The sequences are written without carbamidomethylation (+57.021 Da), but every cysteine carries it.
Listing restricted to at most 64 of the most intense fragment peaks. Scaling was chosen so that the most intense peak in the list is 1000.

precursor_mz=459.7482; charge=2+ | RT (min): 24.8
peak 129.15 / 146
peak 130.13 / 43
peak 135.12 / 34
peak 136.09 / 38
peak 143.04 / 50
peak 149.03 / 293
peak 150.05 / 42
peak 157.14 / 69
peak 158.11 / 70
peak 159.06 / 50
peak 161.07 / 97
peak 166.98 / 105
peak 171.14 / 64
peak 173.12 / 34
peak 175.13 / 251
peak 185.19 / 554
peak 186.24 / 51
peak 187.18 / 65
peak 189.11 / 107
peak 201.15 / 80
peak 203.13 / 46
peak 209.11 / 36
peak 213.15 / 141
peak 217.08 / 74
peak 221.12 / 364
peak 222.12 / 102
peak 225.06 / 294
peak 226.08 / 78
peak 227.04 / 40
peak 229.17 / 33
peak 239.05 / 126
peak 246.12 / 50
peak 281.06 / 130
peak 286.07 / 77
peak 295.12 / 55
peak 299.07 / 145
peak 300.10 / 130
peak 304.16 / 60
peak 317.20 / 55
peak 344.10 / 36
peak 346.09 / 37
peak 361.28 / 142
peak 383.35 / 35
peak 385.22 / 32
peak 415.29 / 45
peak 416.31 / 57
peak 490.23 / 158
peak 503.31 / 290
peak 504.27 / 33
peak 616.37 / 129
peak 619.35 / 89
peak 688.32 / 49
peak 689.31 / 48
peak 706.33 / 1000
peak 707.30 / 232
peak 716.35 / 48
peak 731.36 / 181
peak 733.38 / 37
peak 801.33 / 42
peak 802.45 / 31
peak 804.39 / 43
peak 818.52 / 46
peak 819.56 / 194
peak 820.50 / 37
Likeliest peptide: VLSEESVR
P(correct): 0.99
Mods: none; Precursor mass error: +0.0 ppm; Bonds covered: 6 of 7
Interpreted peaks:
mz,ion
706.33,y6
185.19,a2
175.13,y1
707.30,y6 M+1
819.56,y7
490.23,y4
361.28,y3
213.15,b2
619.35,y5
158.11,y1-17
157.14,y1-18
688.32,y6-18
716.35,a7
801.33,y7-18
820.50,y7 M+1

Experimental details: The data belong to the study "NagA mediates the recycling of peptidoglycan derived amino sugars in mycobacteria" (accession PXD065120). Organism(s): Mycolicibacterium smegmatis. Sample conditions: material: whole cells; medium: Middlebrook 7H9; time: mid-exponential phase (OD600 0.8); genotype: nagA deletion mutant. Cleaved with trypsin. The peptides were measured on Orbitrap Fusion. Expect fragment mass errors of up to 0.5 m/z.